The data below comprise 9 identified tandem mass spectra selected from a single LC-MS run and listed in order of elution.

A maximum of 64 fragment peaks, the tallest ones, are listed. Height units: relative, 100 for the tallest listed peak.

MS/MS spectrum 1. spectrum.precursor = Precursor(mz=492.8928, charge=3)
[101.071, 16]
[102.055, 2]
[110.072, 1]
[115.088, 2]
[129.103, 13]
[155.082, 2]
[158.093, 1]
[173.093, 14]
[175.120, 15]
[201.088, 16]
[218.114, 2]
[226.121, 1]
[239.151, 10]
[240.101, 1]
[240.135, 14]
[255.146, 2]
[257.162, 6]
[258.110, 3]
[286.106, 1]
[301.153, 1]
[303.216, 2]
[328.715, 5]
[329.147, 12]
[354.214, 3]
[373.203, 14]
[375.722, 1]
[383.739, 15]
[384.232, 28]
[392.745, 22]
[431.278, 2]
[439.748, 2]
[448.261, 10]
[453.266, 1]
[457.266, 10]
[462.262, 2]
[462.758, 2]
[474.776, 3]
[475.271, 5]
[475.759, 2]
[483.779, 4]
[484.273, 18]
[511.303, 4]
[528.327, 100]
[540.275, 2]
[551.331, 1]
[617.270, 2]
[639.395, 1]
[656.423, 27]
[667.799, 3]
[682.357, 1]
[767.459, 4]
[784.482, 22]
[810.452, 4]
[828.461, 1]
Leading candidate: AATEEDDPRDTTR
How sure: probable
Could also be: none found
Theoretical neutral mass: 1475.6488 Da; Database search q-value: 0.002; Protein's organism: Nitratidesulfovibrio vulgaris
Peak assignments:
[101.071, 16] = ?
[102.055, 2] = Imm-E
[110.072, 1] = ?
[115.088, 2] = a2
[129.103, 13] = ?
[155.082, 2] = ?
[158.093, 1] = y1-NH3
[173.093, 14] = ?
[175.120, 15] = y1
[201.088, 16] = ?
[218.114, 2] = ?
[226.121, 1] = b3-H2O
[239.151, 10] = ?
[240.101, 1] = ?
[240.135, 14] = ?
[255.146, 2] = ?
[257.162, 6] = ?
[258.110, 3] = ?
[286.106, 1] = ?
[301.153, 1] = ?
[303.216, 2] = ?
[328.715, 5] = ?
[329.147, 12] = ?
[354.214, 3] = ?
[373.203, 14] = y6^2
[375.722, 1] = ?
[383.739, 15] = ?
[384.232, 28] = ?
[392.745, 22] = ?
[431.278, 2] = ?
[439.748, 2] = ?
[448.261, 10] = ?
[453.266, 1] = ?
[457.266, 10] = ?
[462.262, 2] = ?
[462.758, 2] = ?
[474.776, 3] = ?
[475.271, 5] = ?
[475.759, 2] = ?
[483.779, 4] = ?
[484.273, 18] = ?
[511.303, 4] = ?
[528.327, 100] = ?
[540.275, 2] = ?
[551.331, 1] = ?
[617.270, 2] = y10^2
[639.395, 1] = ?
[656.423, 27] = ?
[667.799, 3] = y11^2
[682.357, 1] = ?
[767.459, 4] = ?
[784.482, 22] = ?
[810.452, 4] = ?
[828.461, 1] = ?

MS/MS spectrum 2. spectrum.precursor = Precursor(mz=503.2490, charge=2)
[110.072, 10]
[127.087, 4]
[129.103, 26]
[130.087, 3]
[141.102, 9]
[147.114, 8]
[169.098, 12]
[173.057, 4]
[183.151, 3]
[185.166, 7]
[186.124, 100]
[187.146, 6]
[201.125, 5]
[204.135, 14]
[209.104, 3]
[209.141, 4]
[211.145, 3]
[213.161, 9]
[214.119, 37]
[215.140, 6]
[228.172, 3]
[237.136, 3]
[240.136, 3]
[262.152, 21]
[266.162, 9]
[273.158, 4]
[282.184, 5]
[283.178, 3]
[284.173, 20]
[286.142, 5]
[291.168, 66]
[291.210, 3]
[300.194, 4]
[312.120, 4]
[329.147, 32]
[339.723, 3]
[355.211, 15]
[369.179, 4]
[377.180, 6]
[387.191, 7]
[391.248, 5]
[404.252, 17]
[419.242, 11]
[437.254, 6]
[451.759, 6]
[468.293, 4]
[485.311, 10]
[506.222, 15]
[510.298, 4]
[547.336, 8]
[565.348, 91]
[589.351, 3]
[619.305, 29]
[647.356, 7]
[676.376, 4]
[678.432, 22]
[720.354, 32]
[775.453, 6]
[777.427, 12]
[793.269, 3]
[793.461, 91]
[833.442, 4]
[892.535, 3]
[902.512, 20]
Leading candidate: GDLTLEDSR
How sure: probable
Could also be: none found
Theoretical neutral mass: 1004.4775 Da; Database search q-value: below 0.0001; Protein's organism: Nitratidesulfovibrio vulgaris
Peak assignments:
[110.072, 10] = ?
[127.087, 4] = ?
[129.103, 26] = ?
[130.087, 3] = ?
[141.102, 9] = ?
[147.114, 8] = ?
[169.098, 12] = ?
[173.057, 4] = b2
[183.151, 3] = ?
[185.166, 7] = ?
[186.124, 100] = ?
[187.146, 6] = ?
[201.125, 5] = ?
[204.135, 14] = ?
[209.104, 3] = ?
[209.141, 4] = ?
[211.145, 3] = ?
[213.161, 9] = ?
[214.119, 37] = ?
[215.140, 6] = ?
[228.172, 3] = ?
[237.136, 3] = ?
[240.136, 3] = ?
[262.152, 21] = y2
[266.162, 9] = ?
[273.158, 4] = ?
[282.184, 5] = ?
[283.178, 3] = ?
[284.173, 20] = ?
[286.142, 5] = b3
[291.168, 66] = ?
[291.210, 3] = ?
[300.194, 4] = ?
[312.120, 4] = ?
[329.147, 32] = ?
[339.723, 3] = ?
[355.211, 15] = ?
[369.179, 4] = b4-H2O
[377.180, 6] = y3
[387.191, 7] = b4
[391.248, 5] = ?
[404.252, 17] = ?
[419.242, 11] = ?
[437.254, 6] = ?
[451.759, 6] = ?
[468.293, 4] = ?
[485.311, 10] = ?
[506.222, 15] = y4
[510.298, 4] = ?
[547.336, 8] = ?
[565.348, 91] = ?
[589.351, 3] = ?
[619.305, 29] = y5
[647.356, 7] = ?
[676.376, 4] = ?
[678.432, 22] = ?
[720.354, 32] = y6
[775.453, 6] = ?
[777.427, 12] = ?
[793.269, 3] = ?
[793.461, 91] = ?
[833.442, 4] = y7
[892.535, 3] = ?
[902.512, 20] = ?
Probable second peptide in the scan: NVDIPIAHK, 2+, precursor 503.79. Ions: y1 147.114, b2 214.119, y2 284.173, b3 329.147, y3 355.211, y4 468.293, y5 565.348, y6 678.432, y7 793.461, y8 892.535

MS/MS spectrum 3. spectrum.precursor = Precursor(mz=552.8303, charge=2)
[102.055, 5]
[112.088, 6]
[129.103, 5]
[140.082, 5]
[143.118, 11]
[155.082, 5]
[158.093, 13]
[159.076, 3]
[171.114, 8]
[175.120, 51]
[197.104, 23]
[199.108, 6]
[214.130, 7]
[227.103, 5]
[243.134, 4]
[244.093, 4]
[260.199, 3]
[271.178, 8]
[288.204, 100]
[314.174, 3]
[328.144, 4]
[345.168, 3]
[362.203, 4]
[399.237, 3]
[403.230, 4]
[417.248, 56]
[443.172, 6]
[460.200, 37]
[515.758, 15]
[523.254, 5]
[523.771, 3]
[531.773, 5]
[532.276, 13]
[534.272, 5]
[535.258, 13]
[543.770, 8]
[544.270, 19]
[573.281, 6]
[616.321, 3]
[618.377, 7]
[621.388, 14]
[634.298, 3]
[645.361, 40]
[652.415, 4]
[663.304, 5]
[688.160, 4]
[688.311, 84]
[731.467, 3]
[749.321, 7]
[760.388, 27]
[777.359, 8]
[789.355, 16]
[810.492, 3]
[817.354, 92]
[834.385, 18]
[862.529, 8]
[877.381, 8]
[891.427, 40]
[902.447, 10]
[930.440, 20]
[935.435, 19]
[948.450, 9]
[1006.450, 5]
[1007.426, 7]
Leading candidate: LEAAVPHLVR
How sure: probable
Could also be: none found
Theoretical neutral mass: 1103.6451 Da; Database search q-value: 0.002; Protein's organism: Nitratidesulfovibrio vulgaris
Peak assignments:
[102.055, 5] = Imm-E
[112.088, 6] = Imm-R-NH3
[129.103, 5] = ?
[140.082, 5] = ?
[143.118, 11] = ?
[155.082, 5] = ?
[158.093, 13] = y1-NH3
[159.076, 3] = ?
[171.114, 8] = ?
[175.120, 51] = y1
[197.104, 23] = ?
[199.108, 6] = ?
[214.130, 7] = ?
[227.103, 5] = ?
[243.134, 4] = b2
[244.093, 4] = ?
[260.199, 3] = ?
[271.178, 8] = ?
[288.204, 100] = ?
[314.174, 3] = b3
[328.144, 4] = ?
[345.168, 3] = ?
[362.203, 4] = ?
[399.237, 3] = ?
[403.230, 4] = ?
[417.248, 56] = ?
[443.172, 6] = ?
[460.200, 37] = ?
[515.758, 15] = ?
[523.254, 5] = ?
[523.771, 3] = ?
[531.773, 5] = ?
[532.276, 13] = ?
[534.272, 5] = ?
[535.258, 13] = ?
[543.770, 8] = ?
[544.270, 19] = ?
[573.281, 6] = ?
[616.321, 3] = ?
[618.377, 7] = ?
[621.388, 14] = y5
[634.298, 3] = ?
[645.361, 40] = ?
[652.415, 4] = ?
[663.304, 5] = ?
[688.160, 4] = ?
[688.311, 84] = ?
[731.467, 3] = ?
[749.321, 7] = ?
[760.388, 27] = ?
[777.359, 8] = ?
[789.355, 16] = ?
[810.492, 3] = ?
[817.354, 92] = ?
[834.385, 18] = ?
[862.529, 8] = y8
[877.381, 8] = ?
[891.427, 40] = ?
[902.447, 10] = ?
[930.440, 20] = ?
[935.435, 19] = ?
[948.450, 9] = ?
[1006.450, 5] = ?
[1007.426, 7] = ?
Probable second peptide in the scan: GRMDLDELR, 2+, precursor 552.78. Ions: b2 214.130, y2 288.204, y3 417.248, b4 460.200, y4 532.276, b5 573.281, y5 645.361, b6 688.311, y6 760.388, b7 817.354, y7 891.427, b8 930.440

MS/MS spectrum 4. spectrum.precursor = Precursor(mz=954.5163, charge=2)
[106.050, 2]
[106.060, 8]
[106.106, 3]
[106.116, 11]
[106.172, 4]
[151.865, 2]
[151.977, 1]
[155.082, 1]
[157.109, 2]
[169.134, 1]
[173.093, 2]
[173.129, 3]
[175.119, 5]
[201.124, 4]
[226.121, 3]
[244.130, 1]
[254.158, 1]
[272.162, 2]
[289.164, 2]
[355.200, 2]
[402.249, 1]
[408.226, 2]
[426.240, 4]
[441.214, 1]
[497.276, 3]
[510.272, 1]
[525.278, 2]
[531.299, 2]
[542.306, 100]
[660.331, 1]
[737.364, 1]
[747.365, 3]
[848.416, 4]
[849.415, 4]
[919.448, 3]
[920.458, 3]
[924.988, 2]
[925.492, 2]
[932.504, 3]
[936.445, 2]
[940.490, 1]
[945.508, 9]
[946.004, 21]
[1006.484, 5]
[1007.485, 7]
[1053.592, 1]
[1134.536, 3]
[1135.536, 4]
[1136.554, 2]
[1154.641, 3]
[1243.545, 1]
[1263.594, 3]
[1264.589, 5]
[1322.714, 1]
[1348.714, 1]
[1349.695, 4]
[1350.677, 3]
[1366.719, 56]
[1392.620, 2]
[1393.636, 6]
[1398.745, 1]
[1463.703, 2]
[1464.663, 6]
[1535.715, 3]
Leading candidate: RPQQPVYAITPDPAAQR
How sure: probable
Could also be: none found
Theoretical neutral mass: 1907.0013 Da; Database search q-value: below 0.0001; Protein's organism: Nitratidesulfovibrio vulgaris
Peak assignments:
[106.050, 2] = ?
[106.060, 8] = ?
[106.106, 3] = ?
[106.116, 11] = ?
[106.172, 4] = ?
[151.865, 2] = ?
[151.977, 1] = ?
[155.082, 1] = ?
[157.109, 2] = y1-H2O
[169.134, 1] = ?
[173.093, 2] = ?
[173.129, 3] = ?
[175.119, 5] = y1
[201.124, 4] = ?
[226.121, 3] = internal PQ
[244.130, 1] = ?
[254.158, 1] = b2
[272.162, 2] = ?
[289.164, 2] = ?
[355.200, 2] = ?
[402.249, 1] = ?
[408.226, 2] = ?
[426.240, 4] = ?
[441.214, 1] = ?
[497.276, 3] = ?
[510.272, 1] = b4
[525.278, 2] = y5-NH3
[531.299, 2] = ?
[542.306, 100] = y5
[660.331, 1] = ?
[737.364, 1] = y7-NH3
[747.365, 3] = ?
[848.416, 4] = ?
[849.415, 4] = ?
[919.448, 3] = ?
[920.458, 3] = ?
[924.988, 2] = ?
[925.492, 2] = ?
[932.504, 3] = ?
[936.445, 2] = ?
[940.490, 1] = b8
[945.508, 9] = parent-H2O^2
[946.004, 21] = parent-NH3^2
[1006.484, 5] = ?
[1007.485, 7] = ?
[1053.592, 1] = b9
[1134.536, 3] = ?
[1135.536, 4] = ?
[1136.554, 2] = ?
[1154.641, 3] = b10
[1243.545, 1] = ?
[1263.594, 3] = ?
[1264.589, 5] = ?
[1322.714, 1] = ?
[1348.714, 1] = b12-H2O
[1349.695, 4] = b12-NH3
[1350.677, 3] = ?
[1366.719, 56] = b12
[1392.620, 2] = ?
[1393.636, 6] = ?
[1398.745, 1] = y13
[1463.703, 2] = ?
[1464.663, 6] = ?
[1535.715, 3] = ?

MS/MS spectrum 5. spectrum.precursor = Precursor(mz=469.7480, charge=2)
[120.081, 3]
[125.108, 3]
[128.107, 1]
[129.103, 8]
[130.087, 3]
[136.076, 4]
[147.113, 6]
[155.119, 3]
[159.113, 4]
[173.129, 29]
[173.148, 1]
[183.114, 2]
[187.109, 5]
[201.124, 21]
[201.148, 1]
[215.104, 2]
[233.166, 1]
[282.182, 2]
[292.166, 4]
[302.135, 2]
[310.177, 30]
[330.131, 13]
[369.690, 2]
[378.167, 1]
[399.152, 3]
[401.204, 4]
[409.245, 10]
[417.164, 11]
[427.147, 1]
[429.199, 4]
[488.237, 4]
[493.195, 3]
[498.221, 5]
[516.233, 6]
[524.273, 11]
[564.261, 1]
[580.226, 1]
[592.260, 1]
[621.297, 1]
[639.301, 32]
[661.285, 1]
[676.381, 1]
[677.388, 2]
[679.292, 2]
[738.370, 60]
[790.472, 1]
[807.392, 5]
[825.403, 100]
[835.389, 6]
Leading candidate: LSVDDVYK
How sure: confident
Could also be: none found
Theoretical neutral mass: 937.4757 Da; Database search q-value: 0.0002; Protein's organism: Nitratidesulfovibrio vulgaris
Peak assignments:
[120.081, 3] = ?
[125.108, 3] = ?
[128.107, 1] = ?
[129.103, 8] = y1-H2O
[130.087, 3] = y1-NH3
[136.076, 4] = Imm-Y
[147.113, 6] = y1
[155.119, 3] = ?
[159.113, 4] = internal SV-CO
[173.129, 29] = a2
[173.148, 1] = ?
[183.114, 2] = b2-H2O
[187.109, 5] = internal SV
[201.124, 21] = b2
[201.148, 1] = ?
[215.104, 2] = internal VD
[233.166, 1] = ?
[282.182, 2] = b3-H2O
[292.166, 4] = y2-H2O
[302.135, 2] = internal SVD
[310.177, 30] = y2
[330.131, 13] = internal VDD
[369.690, 2] = y6^2
[378.167, 1] = internal DVY
[399.152, 3] = ?
[401.204, 4] = ?
[409.245, 10] = y3
[417.164, 11] = internal SVDD
[427.147, 1] = ?
[429.199, 4] = internal VDDV
[488.237, 4] = ?
[493.195, 3] = internal DDVY
[498.221, 5] = ?
[516.233, 6] = ?
[524.273, 11] = y4
[564.261, 1] = ?
[580.226, 1] = ?
[592.260, 1] = ?
[621.297, 1] = ?
[639.301, 32] = y5
[661.285, 1] = ?
[676.381, 1] = ?
[677.388, 2] = ?
[679.292, 2] = ?
[738.370, 60] = y6
[790.472, 1] = ?
[807.392, 5] = y7-H2O
[825.403, 100] = y7
[835.389, 6] = ?

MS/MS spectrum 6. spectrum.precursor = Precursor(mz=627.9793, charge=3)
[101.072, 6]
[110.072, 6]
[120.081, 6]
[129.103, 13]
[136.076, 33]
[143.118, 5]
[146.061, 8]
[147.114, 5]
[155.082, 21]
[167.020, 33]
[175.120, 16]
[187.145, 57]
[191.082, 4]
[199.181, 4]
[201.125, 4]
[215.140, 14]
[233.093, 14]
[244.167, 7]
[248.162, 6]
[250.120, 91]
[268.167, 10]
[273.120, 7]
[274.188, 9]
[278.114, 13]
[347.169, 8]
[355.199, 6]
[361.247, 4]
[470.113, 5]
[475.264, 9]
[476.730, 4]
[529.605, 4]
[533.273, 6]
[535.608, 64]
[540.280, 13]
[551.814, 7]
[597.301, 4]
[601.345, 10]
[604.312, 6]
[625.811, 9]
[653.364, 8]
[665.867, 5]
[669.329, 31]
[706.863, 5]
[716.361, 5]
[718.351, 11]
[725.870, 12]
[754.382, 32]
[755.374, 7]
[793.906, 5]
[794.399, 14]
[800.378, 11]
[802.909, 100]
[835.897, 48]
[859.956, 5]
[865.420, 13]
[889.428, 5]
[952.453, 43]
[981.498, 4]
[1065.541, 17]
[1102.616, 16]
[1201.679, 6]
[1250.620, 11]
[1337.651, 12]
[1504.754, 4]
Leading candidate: NYPGLSGQISFNEKGDR
How sure: confident
Could also be: none found
Theoretical neutral mass: 1880.9017 Da; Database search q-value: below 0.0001; Protein's organism: Nitratidesulfovibrio vulgaris
Peak assignments:
[101.072, 6] = Imm-Q
[110.072, 6] = ?
[120.081, 6] = Imm-F
[129.103, 13] = ?
[136.076, 33] = Imm-Y
[143.118, 5] = ?
[146.061, 8] = ?
[147.114, 5] = ?
[155.082, 21] = internal PG
[167.020, 33] = ?
[175.120, 16] = y1
[187.145, 57] = ?
[191.082, 4] = ?
[199.181, 4] = ?
[201.125, 4] = internal LS
[215.140, 14] = ?
[233.093, 14] = ?
[244.167, 7] = ?
[248.162, 6] = ?
[250.120, 91] = a2
[268.167, 10] = internal PGL
[273.120, 7] = y2-NH3
[274.188, 9] = ?
[278.114, 13] = b2
[347.169, 8] = y3
[355.199, 6] = internal PGLS
[361.247, 4] = ?
[470.113, 5] = ?
[475.264, 9] = y4
[476.730, 4] = y8^2
[529.605, 4] = ?
[533.273, 6] = y9^2
[535.608, 64] = y15^3
[540.280, 13] = internal PGLSGQ
[551.814, 7] = ?
[597.301, 4] = y10^2
[601.345, 10] = ?
[604.312, 6] = y5
[625.811, 9] = y11^2
[653.364, 8] = ?
[665.867, 5] = ?
[669.329, 31] = y12^2
[706.863, 5] = ?
[716.361, 5] = ?
[718.351, 11] = y6
[725.870, 12] = y13^2
[754.382, 32] = y14^2
[755.374, 7] = ?
[793.906, 5] = y15-H2O^2
[794.399, 14] = y15-NH3^2
[800.378, 11] = ?
[802.909, 100] = y15^2
[835.897, 48] = ?
[859.956, 5] = ?
[865.420, 13] = y7
[889.428, 5] = ?
[952.453, 43] = y8
[981.498, 4] = ?
[1065.541, 17] = y9
[1102.616, 16] = ?
[1201.679, 6] = ?
[1250.620, 11] = y11
[1337.651, 12] = y12
[1504.754, 4] = ?

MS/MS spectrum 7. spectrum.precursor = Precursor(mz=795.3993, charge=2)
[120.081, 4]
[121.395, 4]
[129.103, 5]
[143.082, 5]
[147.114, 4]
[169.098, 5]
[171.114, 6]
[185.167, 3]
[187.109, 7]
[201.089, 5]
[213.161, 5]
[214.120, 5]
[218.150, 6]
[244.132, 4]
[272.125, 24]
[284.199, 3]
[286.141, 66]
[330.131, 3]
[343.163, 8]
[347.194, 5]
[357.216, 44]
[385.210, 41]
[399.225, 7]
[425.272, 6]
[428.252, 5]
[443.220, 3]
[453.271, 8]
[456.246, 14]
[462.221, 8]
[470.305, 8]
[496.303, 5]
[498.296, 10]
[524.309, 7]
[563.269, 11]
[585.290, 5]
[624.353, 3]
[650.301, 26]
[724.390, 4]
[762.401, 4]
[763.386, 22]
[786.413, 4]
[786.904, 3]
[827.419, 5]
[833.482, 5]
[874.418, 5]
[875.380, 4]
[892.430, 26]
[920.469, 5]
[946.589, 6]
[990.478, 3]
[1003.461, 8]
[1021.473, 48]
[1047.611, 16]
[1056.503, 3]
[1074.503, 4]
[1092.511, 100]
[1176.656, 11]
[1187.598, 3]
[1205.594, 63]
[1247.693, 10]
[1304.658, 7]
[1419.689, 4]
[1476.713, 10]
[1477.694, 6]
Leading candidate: IGDVLAEELSTDEAK
How sure: confident
Could also be: none found
Theoretical neutral mass: 1588.7832 Da; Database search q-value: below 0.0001; Protein's organism: Nitratidesulfovibrio vulgaris
Peak assignments:
[120.081, 4] = ?
[121.395, 4] = ?
[129.103, 5] = y1-H2O
[143.082, 5] = ?
[147.114, 4] = y1
[169.098, 5] = ?
[171.114, 6] = b2
[185.167, 3] = internal VL-CO
[187.109, 7] = ?
[201.089, 5] = internal AE
[213.161, 5] = internal VL
[214.120, 5] = ?
[218.150, 6] = y2
[244.132, 4] = ?
[272.125, 24] = internal GDV
[284.199, 3] = internal VLA
[286.141, 66] = b3
[330.131, 3] = internal AEE
[343.163, 8] = ?
[347.194, 5] = y3
[357.216, 44] = a4
[385.210, 41] = b4
[399.225, 7] = internal DVLA
[425.272, 6] = ?
[428.252, 5] = ?
[443.220, 3] = ?
[453.271, 8] = ?
[456.246, 14] = ?
[462.221, 8] = y4
[470.305, 8] = ?
[496.303, 5] = ?
[498.296, 10] = b5
[524.309, 7] = ?
[563.269, 11] = y5
[585.290, 5] = ?
[624.353, 3] = ?
[650.301, 26] = y6
[724.390, 4] = ?
[762.401, 4] = ?
[763.386, 22] = y7
[786.413, 4] = ?
[786.904, 3] = ?
[827.419, 5] = b8
[833.482, 5] = ?
[874.418, 5] = y8-H2O
[875.380, 4] = ?
[892.430, 26] = y8
[920.469, 5] = ?
[946.589, 6] = ?
[990.478, 3] = ?
[1003.461, 8] = y9-H2O
[1021.473, 48] = y9
[1047.611, 16] = ?
[1056.503, 3] = ?
[1074.503, 4] = y10-H2O
[1092.511, 100] = y10
[1176.656, 11] = ?
[1187.598, 3] = ?
[1205.594, 63] = y11
[1247.693, 10] = ?
[1304.658, 7] = y12
[1419.689, 4] = y13
[1476.713, 10] = y14
[1477.694, 6] = ?

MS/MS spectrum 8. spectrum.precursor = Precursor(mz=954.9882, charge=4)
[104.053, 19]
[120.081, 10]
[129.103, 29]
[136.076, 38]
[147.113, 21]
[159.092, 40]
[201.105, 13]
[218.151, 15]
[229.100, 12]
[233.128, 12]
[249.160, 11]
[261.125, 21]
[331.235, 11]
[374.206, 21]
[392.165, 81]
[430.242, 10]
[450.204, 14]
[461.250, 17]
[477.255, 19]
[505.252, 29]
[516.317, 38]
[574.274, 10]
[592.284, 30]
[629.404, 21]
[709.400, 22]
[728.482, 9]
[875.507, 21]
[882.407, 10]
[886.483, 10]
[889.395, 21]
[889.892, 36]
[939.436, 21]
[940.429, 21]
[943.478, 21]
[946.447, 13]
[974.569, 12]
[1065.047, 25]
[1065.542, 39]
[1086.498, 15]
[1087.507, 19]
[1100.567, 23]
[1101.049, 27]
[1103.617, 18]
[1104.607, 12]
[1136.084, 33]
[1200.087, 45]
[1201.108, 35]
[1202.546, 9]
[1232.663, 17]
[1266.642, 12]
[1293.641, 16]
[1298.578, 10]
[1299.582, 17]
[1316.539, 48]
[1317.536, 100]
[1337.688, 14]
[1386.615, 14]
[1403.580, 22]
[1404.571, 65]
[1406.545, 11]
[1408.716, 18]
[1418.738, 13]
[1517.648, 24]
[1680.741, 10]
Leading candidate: KYNVTLSLGDGLRPGAGADAGDAAQWEEVM[Oxidation]VLGQLAK
How sure: probable
Could also be: none found
Theoretical neutral mass: 3815.9152 Da; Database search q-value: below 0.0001; Protein's organism: Nitratidesulfovibrio vulgaris
Peak assignments:
[104.053, 19] = Imm-M
[120.081, 10] = ?
[129.103, 29] = y1-H2O
[136.076, 38] = Imm-Y
[147.113, 21] = y1
[159.092, 40] = Imm-W
[201.105, 13] = ?
[218.151, 15] = y2
[229.100, 12] = ?
[233.128, 12] = ?
[249.160, 11] = ?
[261.125, 21] = ?
[331.235, 11] = y3
[374.206, 21] = ?
[392.165, 81] = ?
[430.242, 10] = ?
[450.204, 14] = ?
[461.250, 17] = ?
[477.255, 19] = ?
[505.252, 29] = ?
[516.317, 38] = y5
[574.274, 10] = ?
[592.284, 30] = ?
[629.404, 21] = y6
[709.400, 22] = b13^2
[728.482, 9] = y7
[875.507, 21] = y8
[882.407, 10] = ?
[886.483, 10] = ?
[889.395, 21] = ?
[889.892, 36] = ?
[939.436, 21] = ?
[940.429, 21] = ?
[943.478, 21] = b19^2
[946.447, 13] = ?
[974.569, 12] = y9
[1065.047, 25] = b22^2
[1065.542, 39] = b22^2 M+1
[1086.498, 15] = ?
[1087.507, 19] = ?
[1100.567, 23] = b23^2
[1101.049, 27] = ?
[1103.617, 18] = y10
[1104.607, 12] = ?
[1136.084, 33] = b24^2
[1200.087, 45] = b25^2
[1201.108, 35] = ?
[1202.546, 9] = ?
[1232.663, 17] = y11
[1266.642, 12] = ?
[1293.641, 16] = ?
[1298.578, 10] = ?
[1299.582, 17] = ?
[1316.539, 48] = ?
[1317.536, 100] = ?
[1337.688, 14] = ?
[1386.615, 14] = ?
[1403.580, 22] = ?
[1404.571, 65] = ?
[1406.545, 11] = ?
[1408.716, 18] = ?
[1418.738, 13] = y12
[1517.648, 24] = ?
[1680.741, 10] = ?

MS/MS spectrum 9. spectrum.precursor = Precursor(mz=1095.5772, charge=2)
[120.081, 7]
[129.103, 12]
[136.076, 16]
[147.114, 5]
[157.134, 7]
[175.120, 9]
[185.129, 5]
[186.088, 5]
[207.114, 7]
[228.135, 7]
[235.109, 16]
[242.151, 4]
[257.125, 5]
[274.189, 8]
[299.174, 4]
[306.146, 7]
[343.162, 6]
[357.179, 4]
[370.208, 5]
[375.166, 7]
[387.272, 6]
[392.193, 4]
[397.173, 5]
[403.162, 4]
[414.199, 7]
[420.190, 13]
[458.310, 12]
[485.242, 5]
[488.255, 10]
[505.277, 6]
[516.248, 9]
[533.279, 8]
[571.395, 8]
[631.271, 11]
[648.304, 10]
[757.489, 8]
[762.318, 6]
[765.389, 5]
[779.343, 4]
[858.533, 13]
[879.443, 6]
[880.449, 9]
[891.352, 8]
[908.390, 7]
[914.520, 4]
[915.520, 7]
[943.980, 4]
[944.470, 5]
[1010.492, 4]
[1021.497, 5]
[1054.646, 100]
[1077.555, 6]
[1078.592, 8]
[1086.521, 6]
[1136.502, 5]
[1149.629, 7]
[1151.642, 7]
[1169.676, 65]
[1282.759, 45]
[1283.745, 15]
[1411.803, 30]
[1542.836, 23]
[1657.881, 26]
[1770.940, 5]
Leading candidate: YAANLDMEIDPVTWIAIVR
How sure: confident
Could also be: none found
Theoretical neutral mass: 2189.1191 Da; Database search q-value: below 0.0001; Protein's organism: Nitratidesulfovibrio vulgaris
Peak assignments:
[120.081, 7] = ?
[129.103, 12] = ?
[136.076, 16] = Imm-Y
[147.114, 5] = ?
[157.134, 7] = internal IA-CO
[175.120, 9] = y1
[185.129, 5] = internal IA
[186.088, 5] = internal AN
[207.114, 7] = a2
[228.135, 7] = internal NL
[235.109, 16] = b2
[242.151, 4] = ?
[257.125, 5] = internal AAN
[274.189, 8] = y2
[299.174, 4] = internal ANL
[306.146, 7] = b3
[343.162, 6] = internal NLD
[357.179, 4] = ?
[370.208, 5] = internal AANL
[375.166, 7] = ?
[387.272, 6] = y3
[392.193, 4] = a4
[397.173, 5] = ?
[403.162, 4] = b4-NH3
[414.199, 7] = internal ANLD
[420.190, 13] = b4
[458.310, 12] = y4
[485.242, 5] = ?
[488.255, 10] = ?
[505.277, 6] = a5
[516.248, 9] = b5-NH3
[533.279, 8] = b5
[571.395, 8] = y5
[631.271, 11] = b6-NH3
[648.304, 10] = b6
[757.489, 8] = ?
[762.318, 6] = b7-NH3
[765.389, 5] = ?
[779.343, 4] = b7
[858.533, 13] = y7
[879.443, 6] = ?
[880.449, 9] = ?
[891.352, 8] = b8-NH3
[908.390, 7] = b8
[914.520, 4] = ?
[915.520, 7] = ?
[943.980, 4] = ?
[944.470, 5] = ?
[1010.492, 4] = ?
[1021.497, 5] = ?
[1054.646, 100] = y9
[1077.555, 6] = ?
[1078.592, 8] = ?
[1086.521, 6] = ?
[1136.502, 5] = b10
[1149.629, 7] = ?
[1151.642, 7] = ?
[1169.676, 65] = y10
[1282.759, 45] = y11
[1283.745, 15] = ?
[1411.803, 30] = y12
[1542.836, 23] = y13
[1657.881, 26] = y14
[1770.940, 5] = y15

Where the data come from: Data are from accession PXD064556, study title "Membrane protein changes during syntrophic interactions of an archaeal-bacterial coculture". Species listed for the study: Nitratidesulfovibrio vulgaris str. Hildenborough and Methanococcus maripaludis S2. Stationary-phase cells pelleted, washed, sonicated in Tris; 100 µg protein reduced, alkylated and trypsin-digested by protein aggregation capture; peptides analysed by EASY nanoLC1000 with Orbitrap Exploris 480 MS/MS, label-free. Recorded for this sample: material: whole cells; medium: CCMA medium, anaerobic, 37 °C; time: stationary phase. Digestion protease: trypsin. The fragmentation method was HCD, and the measurements were made on Orbitrap Exploris 480.